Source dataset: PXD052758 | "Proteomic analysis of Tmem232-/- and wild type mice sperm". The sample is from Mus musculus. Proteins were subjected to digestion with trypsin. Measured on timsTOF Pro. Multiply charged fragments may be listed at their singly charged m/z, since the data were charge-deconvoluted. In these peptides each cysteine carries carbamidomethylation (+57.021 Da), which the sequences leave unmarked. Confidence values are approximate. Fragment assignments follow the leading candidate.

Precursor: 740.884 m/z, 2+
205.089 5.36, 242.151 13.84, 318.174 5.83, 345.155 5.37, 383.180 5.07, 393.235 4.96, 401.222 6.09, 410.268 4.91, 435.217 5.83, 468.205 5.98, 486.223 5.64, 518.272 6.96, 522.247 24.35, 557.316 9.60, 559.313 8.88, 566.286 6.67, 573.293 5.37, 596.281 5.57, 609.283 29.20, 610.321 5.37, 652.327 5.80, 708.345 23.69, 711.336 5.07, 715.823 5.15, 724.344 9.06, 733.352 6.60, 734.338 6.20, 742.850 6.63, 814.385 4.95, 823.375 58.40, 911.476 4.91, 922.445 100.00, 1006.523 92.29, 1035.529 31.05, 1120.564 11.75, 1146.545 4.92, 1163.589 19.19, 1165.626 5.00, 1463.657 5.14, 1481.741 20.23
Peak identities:
y4: 435.22
y5: 522.25
y6: 609.28
y7: 708.35
y8: 823.38
y9: 922.45
y10: 1035.53
y10++: 518.27
y11: 1163.59
b5: 559.31
y11-NH3: 1146.55
y11-H2O++: 573.29
internal IQ: 242.15
Interpretation: GFIQIVDVSSSSNK, very strong, 99%
Mods: none; Intensity explained: 56%; Bond coverage: 8 of 13; From protein: Patched domain-containing protein 3 (Ptchd3, Q0EEE2); Species: Mus musculus